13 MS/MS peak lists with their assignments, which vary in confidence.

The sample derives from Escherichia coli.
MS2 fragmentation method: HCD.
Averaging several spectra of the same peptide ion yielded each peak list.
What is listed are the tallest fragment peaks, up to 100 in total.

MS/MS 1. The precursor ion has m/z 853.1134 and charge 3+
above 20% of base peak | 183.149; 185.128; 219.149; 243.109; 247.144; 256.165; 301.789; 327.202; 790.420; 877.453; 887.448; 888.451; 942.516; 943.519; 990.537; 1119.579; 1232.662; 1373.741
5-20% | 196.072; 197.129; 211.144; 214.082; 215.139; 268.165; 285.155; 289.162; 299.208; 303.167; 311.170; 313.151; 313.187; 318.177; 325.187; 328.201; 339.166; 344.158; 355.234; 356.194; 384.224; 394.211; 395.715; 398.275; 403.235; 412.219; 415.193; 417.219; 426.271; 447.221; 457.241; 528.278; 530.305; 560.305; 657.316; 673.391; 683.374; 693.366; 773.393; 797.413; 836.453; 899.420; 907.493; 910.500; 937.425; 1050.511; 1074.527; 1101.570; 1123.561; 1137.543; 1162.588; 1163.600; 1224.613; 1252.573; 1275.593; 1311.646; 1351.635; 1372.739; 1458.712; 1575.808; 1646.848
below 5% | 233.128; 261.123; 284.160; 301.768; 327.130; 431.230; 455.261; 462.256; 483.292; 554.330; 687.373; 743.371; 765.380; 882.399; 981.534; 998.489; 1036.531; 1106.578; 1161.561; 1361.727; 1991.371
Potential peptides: {"AIAAVGAENIATNQ[Deamidated]IELSPYLQNR": 0.65, "AIAAVGAENIATN[Deamidated]QIELSPYLQNR": 0.35}
Interpreted peaks, taking the likeliest candidate:
185.128: b2
233.128: internal PY-CO
243.109: internal QN
256.165: b3
261.123: internal PY
289.162: y2
299.208: a4
327.202: b4
328.201: b4 iso1
355.234: internal IAAV
356.194: internal LQN
395.715: y6++
398.275: a5
417.219: y3
426.271: b5
483.292: b6
530.305: y4
554.330: b7
683.374: b8
693.366: y5
773.393: y6-NH3
790.420: y6
797.413: b9
877.453: y7
910.500: b10
981.534: b11
990.537: y8
1101.570: y9-H2O
1119.579: y9
1232.662: y10
1458.712: y12-NH3

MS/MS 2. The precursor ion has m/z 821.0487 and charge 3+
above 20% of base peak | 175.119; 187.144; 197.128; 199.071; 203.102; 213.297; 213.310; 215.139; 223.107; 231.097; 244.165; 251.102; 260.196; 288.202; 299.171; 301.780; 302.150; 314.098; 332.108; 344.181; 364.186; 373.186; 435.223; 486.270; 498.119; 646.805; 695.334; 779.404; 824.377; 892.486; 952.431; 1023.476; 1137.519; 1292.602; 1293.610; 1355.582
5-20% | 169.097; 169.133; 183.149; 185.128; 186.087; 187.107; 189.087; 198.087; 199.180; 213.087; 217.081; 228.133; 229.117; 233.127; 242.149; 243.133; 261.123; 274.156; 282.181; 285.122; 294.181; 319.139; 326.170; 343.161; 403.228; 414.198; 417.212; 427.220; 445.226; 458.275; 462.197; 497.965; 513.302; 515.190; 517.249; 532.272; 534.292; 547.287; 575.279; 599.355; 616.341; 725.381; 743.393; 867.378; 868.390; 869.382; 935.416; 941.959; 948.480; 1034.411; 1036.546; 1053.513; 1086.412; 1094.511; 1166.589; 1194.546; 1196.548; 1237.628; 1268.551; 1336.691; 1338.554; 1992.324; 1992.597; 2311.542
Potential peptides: {"TELTLNVLQT[Phospho]MNAQEYEDIR": 0.95}
Chemical formula: C101H166N27O40PS; Backbone bonds with an ion: 13 of 19; Residues whose order the peaks leave open: T1-E2, L5-T10
Interpreted peaks:
175.119: y1
203.102: a2
213.087: b2-H2O
231.097: b2
288.202: y2
326.170: b3-H2O
344.181: b3
403.228: y3
427.220: b4-H2O
445.226: b4
532.272: y4
695.334: y5
824.377: y6
935.416: y7-NH3
952.431: y7
1023.476: y8
1137.519: y9
1268.551: y10

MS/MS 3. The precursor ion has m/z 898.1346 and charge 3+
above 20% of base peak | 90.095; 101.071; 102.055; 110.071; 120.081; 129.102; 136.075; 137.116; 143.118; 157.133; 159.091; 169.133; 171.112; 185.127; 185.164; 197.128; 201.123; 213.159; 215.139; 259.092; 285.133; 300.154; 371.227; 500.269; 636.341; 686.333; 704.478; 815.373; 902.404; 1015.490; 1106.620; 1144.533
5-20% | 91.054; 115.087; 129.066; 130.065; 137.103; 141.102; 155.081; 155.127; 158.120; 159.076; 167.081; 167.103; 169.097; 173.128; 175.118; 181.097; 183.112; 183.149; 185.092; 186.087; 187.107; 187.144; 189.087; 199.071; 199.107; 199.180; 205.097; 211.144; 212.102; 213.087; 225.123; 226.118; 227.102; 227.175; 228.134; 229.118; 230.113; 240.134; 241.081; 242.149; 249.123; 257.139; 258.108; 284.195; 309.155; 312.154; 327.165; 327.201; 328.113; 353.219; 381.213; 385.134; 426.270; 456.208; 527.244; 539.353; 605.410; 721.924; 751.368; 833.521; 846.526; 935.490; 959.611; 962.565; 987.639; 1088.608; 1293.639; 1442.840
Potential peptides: {"K[Label:13C(6)15N(2)]LIELVEESGISELEISEGEESVR[Label:13C(6)15N(4)]": 0.99}
Chemical formula: C102[13C]12H192N22[15N]6O45; Backbone bonds with an ion: 14 of 23; Residues whose order the peaks leave open: K1-L5, S9-G10, I11-L14, G19-E20
Interpreted peaks:
102.055: immonium E
185.127: y1
284.195: y2
353.219: y3-H2O
371.227: y3
500.269: y4
605.410: b5
686.333: y6
704.478: b6
815.373: y7
833.521: b7
902.404: y8
962.565: b8
1015.490: y9
1088.608: b10-H2O
1106.620: b10
1144.533: y10

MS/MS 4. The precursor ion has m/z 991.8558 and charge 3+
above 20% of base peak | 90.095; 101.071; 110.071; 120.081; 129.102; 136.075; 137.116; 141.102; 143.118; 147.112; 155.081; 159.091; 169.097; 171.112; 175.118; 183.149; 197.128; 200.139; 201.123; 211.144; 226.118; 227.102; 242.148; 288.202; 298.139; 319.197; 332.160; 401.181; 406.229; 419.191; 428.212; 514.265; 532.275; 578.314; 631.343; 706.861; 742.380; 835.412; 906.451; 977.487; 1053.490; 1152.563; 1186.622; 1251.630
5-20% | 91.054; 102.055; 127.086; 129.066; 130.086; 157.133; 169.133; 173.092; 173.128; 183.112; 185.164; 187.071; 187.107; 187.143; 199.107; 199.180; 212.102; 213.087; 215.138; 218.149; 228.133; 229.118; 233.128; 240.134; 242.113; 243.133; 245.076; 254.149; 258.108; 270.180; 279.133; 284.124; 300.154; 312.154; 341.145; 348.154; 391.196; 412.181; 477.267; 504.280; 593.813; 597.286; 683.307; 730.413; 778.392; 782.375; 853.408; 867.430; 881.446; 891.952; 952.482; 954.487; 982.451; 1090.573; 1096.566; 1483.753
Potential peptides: {"AGYSLVVADR[Trimethyl]NPEAIADVIAAGAETASTAK": 0.90}
Chemical formula: C129H213N35O45; Backbone bonds with an ion: 12 of 29; Residues whose order the peaks leave open: A1-G2, Y3-V18, A23-E24
Interpreted peaks:
101.071: a2
102.055: immonium E
129.066: b2
129.102: y1-H2O
130.086: y1-NH3
136.075: immonium Y
147.112: y1
200.139: y2-H2O
201.123: y2-NH3
218.149: y2
319.197: y3
406.229: y4
477.267: y5
578.314: y6
778.392: y8
835.412: y9
906.451: y10
977.487: y11
1090.573: y12

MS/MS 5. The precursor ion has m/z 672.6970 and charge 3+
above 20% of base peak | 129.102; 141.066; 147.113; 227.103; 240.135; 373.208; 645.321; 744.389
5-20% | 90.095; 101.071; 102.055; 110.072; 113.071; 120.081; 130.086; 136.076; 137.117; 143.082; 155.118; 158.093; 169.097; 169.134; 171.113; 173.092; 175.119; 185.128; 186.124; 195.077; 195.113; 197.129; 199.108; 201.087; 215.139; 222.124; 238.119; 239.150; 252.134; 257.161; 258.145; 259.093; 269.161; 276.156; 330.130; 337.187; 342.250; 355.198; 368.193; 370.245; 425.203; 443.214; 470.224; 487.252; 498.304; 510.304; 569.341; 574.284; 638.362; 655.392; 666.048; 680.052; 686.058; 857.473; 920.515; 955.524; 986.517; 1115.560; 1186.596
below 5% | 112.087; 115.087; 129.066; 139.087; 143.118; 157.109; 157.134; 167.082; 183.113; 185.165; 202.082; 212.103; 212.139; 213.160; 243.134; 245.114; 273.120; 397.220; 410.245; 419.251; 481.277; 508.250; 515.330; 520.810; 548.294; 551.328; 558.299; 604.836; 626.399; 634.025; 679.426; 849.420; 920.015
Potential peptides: {"GMK[Label:13C(6)15N(2)]GAIQK[Label:13C(6)15N(2)]AEEIVASNPEK": 0.99}
Chemical formula: C73[13C]12H146N20[15N]4O29S; Backbone bonds with an ion: 11 of 18; Residues whose order the peaks leave open: G1-K8
Interpreted peaks:
101.071: immonium Q
102.055: immonium E
129.102: y1-H2O
130.086: y1-NH3
147.113: y1
258.145: y2-H2O
273.120: internal ASN
276.156: y2
330.130: internal AEE
355.198: y3-H2O
373.208: y3
443.214: internal AEEI
470.224: y4-NH3
487.252: y4
574.284: y5
645.321: y6
744.389: y7
857.473: y8
986.517: y9
1115.560: y10
1186.596: y11

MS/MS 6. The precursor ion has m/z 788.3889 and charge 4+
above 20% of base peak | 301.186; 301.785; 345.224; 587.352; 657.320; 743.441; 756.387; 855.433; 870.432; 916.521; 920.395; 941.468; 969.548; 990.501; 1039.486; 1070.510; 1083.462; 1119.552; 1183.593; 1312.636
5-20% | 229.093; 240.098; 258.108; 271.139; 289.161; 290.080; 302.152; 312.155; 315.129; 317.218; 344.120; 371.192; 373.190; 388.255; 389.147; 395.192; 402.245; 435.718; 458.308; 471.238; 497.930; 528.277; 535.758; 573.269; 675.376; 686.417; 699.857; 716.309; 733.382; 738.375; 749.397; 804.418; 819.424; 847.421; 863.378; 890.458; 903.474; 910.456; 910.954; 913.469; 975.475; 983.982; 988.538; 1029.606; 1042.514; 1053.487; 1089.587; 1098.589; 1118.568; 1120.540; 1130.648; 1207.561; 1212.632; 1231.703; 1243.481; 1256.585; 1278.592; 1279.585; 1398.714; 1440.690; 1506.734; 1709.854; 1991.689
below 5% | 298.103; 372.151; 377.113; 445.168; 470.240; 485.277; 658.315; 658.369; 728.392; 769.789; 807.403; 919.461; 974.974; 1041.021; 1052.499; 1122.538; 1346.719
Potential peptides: {"ERLEEVNAELEQ[Deamidated]PDVWNEPERAQALGK": 0.99}
Chemical formula: C135H212N38O49; Backbone bonds with an ion: 17 of 26; Residues whose order the peaks leave open: E1-E4, P13-D14, P19-R21, A22-Q23, L25-K27
Interpreted peaks:
271.139: internal AQA
312.155: internal PDV
315.129: internal NAE
317.218: y3
388.255: y4
435.718: b7++
471.238: b8++
485.277: y9++
528.277: b4
535.758: b9++
587.352: y6
657.320: b5
658.315: b5 iso1
699.857: y12++
728.392: a6
738.375: b6-H2O
749.397: y13++
756.387: b6
855.433: y15++
870.432: b7
910.954: y16-H2O++
913.469: a8
941.468: b8
969.548: y9
975.475: y17-H2O++
1041.021: y18++
1042.514: a9
1052.499: b9-H2O
1053.487: b9-NH3
1070.510: b9
1098.589: y10
1183.593: b10
1212.632: y11
1312.636: b11
1398.714: y12
1709.854: y15

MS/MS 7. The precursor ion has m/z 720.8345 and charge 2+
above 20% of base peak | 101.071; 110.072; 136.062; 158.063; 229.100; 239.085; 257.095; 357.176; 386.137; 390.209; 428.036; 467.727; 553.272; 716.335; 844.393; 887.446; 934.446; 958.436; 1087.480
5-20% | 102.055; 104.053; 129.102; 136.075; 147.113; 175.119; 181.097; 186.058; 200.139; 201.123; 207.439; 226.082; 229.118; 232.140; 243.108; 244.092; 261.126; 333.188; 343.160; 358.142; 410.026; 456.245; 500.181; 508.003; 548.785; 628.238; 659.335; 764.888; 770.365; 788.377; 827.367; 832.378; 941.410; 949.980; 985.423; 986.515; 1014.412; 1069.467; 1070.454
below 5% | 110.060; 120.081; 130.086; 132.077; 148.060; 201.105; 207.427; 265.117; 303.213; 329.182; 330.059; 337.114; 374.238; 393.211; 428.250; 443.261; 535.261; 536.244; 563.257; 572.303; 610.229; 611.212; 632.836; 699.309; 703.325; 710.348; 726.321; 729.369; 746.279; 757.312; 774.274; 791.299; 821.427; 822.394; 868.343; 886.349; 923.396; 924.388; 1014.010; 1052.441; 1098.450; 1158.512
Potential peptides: {"IDQVVESES[Phospho]NLK": 0.70, "IDQVVES[Phospho]ESNLK": 0.20}
Interpreted peaks, taking the likeliest candidate:
101.071: immonium Q
102.055: immonium E
129.102: y1-H2O
130.086: y1-NH3
147.113: y1
201.123: a2
229.118: b2
329.182: a3
357.176: b3
374.238: y3
428.250: a4
443.261: y4-H3PO4
456.245: b4
572.303: y5-H3PO4
659.335: y6-H3PO4
757.312: y6
788.377: y7-H3PO4
868.343: y7-H2O
886.349: y7
887.446: y8-H3PO4
985.423: y8
986.515: y9-H3PO4

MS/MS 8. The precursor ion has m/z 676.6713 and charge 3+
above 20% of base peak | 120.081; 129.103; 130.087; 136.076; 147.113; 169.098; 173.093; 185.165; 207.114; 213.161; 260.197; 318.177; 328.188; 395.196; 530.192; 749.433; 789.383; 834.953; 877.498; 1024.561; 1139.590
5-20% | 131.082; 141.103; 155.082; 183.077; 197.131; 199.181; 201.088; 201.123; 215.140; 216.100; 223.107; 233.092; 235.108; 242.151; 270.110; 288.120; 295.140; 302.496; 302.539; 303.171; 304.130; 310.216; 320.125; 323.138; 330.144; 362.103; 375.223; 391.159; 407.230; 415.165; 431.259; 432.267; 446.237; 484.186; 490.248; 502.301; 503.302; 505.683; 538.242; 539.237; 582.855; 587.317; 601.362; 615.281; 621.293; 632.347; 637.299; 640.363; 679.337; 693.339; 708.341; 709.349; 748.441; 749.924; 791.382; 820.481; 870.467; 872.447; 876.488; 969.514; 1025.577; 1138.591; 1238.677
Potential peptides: {"YASLGLAYSAELPAMDDLK": 0.90}
Chemical formula: C91H142N20O30S; Backbone bonds with an ion: 7 of 18; Residues whose order the peaks leave open: Y1-A2, S3-L12, P13-A14
Interpreted peaks:
129.103: y1-H2O
130.087: y1-NH3
136.076: immonium Y
147.113: y1
207.114: a2
235.108: b2
242.151: internal GLA
260.197: y2
270.110: internal SAE-H2O
288.120: internal SAE
304.130: b3-H2O
362.103: internal MDD
375.223: y3
395.196: y7++
415.165: internal PAMD
490.248: y4
530.192: internal PAMDD
587.317: b6-H2O
621.293: y5
789.383: y7

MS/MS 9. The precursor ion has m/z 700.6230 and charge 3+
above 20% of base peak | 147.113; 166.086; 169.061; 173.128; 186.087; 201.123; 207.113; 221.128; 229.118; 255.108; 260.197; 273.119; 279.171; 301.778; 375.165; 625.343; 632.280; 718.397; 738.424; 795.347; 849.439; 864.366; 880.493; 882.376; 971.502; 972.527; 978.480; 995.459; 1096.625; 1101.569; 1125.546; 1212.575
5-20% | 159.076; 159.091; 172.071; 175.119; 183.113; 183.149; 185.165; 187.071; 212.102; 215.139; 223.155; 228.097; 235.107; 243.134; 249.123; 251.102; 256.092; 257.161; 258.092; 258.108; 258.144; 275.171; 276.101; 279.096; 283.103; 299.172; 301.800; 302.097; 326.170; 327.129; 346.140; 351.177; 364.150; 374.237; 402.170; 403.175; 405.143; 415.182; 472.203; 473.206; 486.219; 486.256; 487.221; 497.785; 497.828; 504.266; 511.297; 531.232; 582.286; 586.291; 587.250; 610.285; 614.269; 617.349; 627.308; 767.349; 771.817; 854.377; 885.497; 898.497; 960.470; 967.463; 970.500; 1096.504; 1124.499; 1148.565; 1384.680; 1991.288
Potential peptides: {"MDQT[Phospho]Y[Phospho]SLESFLNHVQK": 0.45, "MDQT[Phospho]YS[Phospho]LESFLNHVQK": 0.30, "MDQTY[Phospho]S[Phospho]LESFLNHVQK": 0.15}
Interpreted peaks, taking the likeliest candidate:
147.113: y1
257.161: y2-H2O
258.144: y2-NH3
275.171: y2
374.237: y3
511.297: y4
625.343: y5
738.424: y6
864.366: b14-H3PO4++
885.497: y7
972.527: y8
1101.569: y9

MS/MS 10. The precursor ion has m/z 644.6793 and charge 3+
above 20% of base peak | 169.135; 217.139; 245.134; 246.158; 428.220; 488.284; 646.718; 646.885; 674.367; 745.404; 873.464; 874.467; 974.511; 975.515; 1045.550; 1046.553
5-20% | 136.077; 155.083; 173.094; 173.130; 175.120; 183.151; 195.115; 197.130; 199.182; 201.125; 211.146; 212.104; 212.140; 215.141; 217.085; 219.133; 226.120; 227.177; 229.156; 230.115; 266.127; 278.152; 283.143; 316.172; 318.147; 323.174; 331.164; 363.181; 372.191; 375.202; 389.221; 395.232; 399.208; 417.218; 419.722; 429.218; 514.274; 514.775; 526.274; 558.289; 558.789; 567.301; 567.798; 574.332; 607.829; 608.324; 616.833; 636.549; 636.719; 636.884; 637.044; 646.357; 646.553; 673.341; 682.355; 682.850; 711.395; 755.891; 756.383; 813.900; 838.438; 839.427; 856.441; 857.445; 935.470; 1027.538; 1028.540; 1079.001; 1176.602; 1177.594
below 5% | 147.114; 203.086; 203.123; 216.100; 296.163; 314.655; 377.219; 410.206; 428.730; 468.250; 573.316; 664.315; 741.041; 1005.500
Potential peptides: {"NLRSRLM[Oxidation]ATQAWLEAR": 0.99}
Chemical formula: C82H138N28O24S; Backbone bonds with an ion: 9 of 15; Residues whose order the peaks leave open: N1-M7
Interpreted peaks:
175.120: y1
246.158: y2
372.191: internal ATQA
375.202: y3
429.218: internal WLE
488.284: y4
514.274: y9-H2O++
674.367: y5
745.404: y6
856.441: y7-NH3
857.445: y7-NH3 iso1
873.464: y7
974.511: y8
1027.538: y9-H2O
1045.550: y9

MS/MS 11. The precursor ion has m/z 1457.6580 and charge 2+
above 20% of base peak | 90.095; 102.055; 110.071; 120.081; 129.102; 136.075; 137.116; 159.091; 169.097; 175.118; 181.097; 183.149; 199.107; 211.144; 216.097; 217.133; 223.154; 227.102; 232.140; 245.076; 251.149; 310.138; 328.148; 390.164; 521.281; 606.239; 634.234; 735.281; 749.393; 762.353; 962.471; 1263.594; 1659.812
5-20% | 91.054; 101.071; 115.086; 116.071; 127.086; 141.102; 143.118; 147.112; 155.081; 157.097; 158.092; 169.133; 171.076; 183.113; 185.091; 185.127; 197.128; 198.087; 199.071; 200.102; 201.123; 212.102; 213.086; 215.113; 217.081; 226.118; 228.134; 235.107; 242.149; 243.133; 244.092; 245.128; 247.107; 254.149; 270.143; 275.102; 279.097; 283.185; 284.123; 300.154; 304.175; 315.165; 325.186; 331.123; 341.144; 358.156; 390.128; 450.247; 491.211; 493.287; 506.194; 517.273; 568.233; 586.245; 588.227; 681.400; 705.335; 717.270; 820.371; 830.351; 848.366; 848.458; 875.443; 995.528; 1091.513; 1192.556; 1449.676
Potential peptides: {"TPEYDELF[Deamidated]SGDPIWATESIGGMGLDGR": 0.99}
Chemical formula: C128H188N30O46S; Backbone bonds with an ion: 18 of 26; Residues whose order the peaks leave open: T1-P2, F8-D11, P12-I13, G21-M22, G23-D25
Interpreted peaks:
102.055: immonium E
120.081: immonium F
136.075: immonium Y
158.092: y1-NH3
159.091: immonium W
175.118: y1
181.097: b2-H2O
199.107: b2
215.113: y2-NH3
228.134: internal IGG
232.140: y2
300.154: a3
310.138: b3-H2O
315.165: internal SIGG
328.148: b3
358.156: internal DEL
390.164: internal PEY
491.211: b4
517.273: y5
588.227: b5-H2O
606.239: b5
634.234: internal PEYDE
705.335: y7
717.270: b6-H2O
735.281: b6
762.353: y8
820.371: a7
830.351: b7-H2O
848.366: b7
875.443: y9
962.471: y10
1091.513: y11
1192.556: y12
1263.594: y13
1449.676: y14
1659.812: y16

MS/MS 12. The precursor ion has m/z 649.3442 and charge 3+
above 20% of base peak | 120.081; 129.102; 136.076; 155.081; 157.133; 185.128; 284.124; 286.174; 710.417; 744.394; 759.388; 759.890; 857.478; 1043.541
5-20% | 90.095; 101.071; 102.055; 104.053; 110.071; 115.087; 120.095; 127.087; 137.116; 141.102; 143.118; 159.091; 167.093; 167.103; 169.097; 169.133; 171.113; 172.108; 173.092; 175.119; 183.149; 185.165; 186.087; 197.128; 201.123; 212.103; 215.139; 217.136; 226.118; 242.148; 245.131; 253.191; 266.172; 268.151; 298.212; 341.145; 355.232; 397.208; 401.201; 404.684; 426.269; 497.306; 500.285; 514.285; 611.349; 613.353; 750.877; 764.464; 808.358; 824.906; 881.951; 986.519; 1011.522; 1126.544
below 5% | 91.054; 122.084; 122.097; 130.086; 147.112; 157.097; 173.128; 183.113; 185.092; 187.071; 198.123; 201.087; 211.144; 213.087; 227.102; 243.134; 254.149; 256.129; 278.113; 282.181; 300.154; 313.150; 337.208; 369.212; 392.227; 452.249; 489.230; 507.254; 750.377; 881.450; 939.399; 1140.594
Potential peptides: {"LALMPQR[Label:13C(6)15N(4)]DWDVNAAAVR[Label:13C(6)15N(4)]": 0.99}
Chemical formula: C72[13C]12H136N18[15N]8O24S; Backbone bonds with an ion: 11 of 16; Residues whose order the peaks leave open: L1-A2, P5-R7, W9-D10, A15-V16
Interpreted peaks:
101.071: immonium Q
104.053: immonium M
157.133: a2
159.091: immonium W
185.128: b2
242.148: internal AAV
298.212: b3
355.232: y3
392.227: internal PQR[Label:13C(6)15N(4)]
426.269: y4
497.306: y5
507.254: internal PQR[Label:13C(6)15N(4)]D
611.349: y6
710.417: y7
750.377: y13-H2O++
750.877: y13-NH3++
759.388: y13++
759.890: y13++ iso1
808.358: internal PQR[Label:13C(6)15N(4)]DWD
824.906: y14++
881.450: b16++
881.951: b16++ iso1
1011.522: y9
1126.544: y10

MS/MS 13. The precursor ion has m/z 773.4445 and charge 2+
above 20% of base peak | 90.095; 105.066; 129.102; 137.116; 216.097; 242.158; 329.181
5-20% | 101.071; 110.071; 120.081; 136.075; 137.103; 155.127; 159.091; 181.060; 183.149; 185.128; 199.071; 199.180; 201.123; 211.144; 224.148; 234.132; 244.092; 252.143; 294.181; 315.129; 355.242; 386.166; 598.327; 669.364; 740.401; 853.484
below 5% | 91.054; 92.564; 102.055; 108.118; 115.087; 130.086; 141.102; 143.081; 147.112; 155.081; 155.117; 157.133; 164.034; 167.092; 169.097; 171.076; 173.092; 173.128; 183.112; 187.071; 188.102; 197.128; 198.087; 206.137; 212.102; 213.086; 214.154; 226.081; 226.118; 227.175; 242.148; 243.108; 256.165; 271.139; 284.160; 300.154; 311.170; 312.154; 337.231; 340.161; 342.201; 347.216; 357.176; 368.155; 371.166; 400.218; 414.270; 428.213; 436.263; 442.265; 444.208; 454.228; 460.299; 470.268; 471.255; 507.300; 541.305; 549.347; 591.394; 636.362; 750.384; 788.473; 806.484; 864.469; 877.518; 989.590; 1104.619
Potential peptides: {"SQLIDK[Label:13C(6)15N(2)]IAAGADISK[Label:13C(6)15N(2)]": 0.99}
Chemical formula: C54[13C]12H116N14[15N]4O23; Backbone bonds with an ion: 13 of 14; Residues whose order the peaks leave open: S1-Q2
Interpreted peaks:
101.071: immonium Q
137.116: y1-H2O
155.127: y1
188.102: a2
198.087: b2-H2O
199.071: b2-NH3
216.097: b2
224.148: y2-H2O
242.158: y2
244.092: internal GAD
256.165: internal IAA
271.139: internal AAGA
300.154: internal ADI
311.170: b3-H2O
312.154: b3-NH3
315.129: internal AGAD
329.181: b3
337.231: y3-H2O
342.201: internal LID
355.242: y3
357.176: internal GADI
414.270: a4
436.263: internal DK[Label:13C(6)15N(2)]IA
442.265: b4
470.268: y4
541.305: y5
598.327: y6
669.364: y7
740.401: y8
788.473: b7-H2O
806.484: b7
853.484: y9
877.518: b8
989.590: y10
1104.619: y11